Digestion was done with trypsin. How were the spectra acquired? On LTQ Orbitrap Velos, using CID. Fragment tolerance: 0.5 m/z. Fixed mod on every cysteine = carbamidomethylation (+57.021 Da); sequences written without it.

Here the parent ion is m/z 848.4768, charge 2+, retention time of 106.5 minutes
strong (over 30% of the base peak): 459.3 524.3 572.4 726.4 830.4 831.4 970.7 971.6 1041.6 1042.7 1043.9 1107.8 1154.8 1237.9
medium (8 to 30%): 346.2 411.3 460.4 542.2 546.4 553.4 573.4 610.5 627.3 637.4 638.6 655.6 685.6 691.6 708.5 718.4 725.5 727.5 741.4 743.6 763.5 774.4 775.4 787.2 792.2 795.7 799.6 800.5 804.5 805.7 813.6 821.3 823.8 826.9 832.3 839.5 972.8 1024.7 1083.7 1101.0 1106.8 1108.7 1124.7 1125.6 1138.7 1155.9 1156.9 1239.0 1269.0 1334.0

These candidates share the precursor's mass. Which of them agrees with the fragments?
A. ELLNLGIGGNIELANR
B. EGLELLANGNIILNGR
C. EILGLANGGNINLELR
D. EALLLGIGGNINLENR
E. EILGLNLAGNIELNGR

Result: B, EGLELLANGNIILNGR.

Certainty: 99%
Peak annotations: 1041.6 y10+, 1042.7 y10+ iso1, 970.7 y9+, 572.4 y5+, 1237.9 b12+, 459.3 y4+, 726.4 b7+, 1154.8 y11+, 524.3 b5-H2O+, 1155.9 y11+ iso1, 1124.7 b11+, 542.2 b5+, 573.4 y5+ iso1, 708.5 b7-H2O+, 637.4 b6-H2O+, 1239.0 b12+ iso1, 1125.6 b11+ iso1, 727.5 b7+ iso1, 460.4 y4+ iso1, 799.6 y7+, 685.6 y6+, 346.2 y3+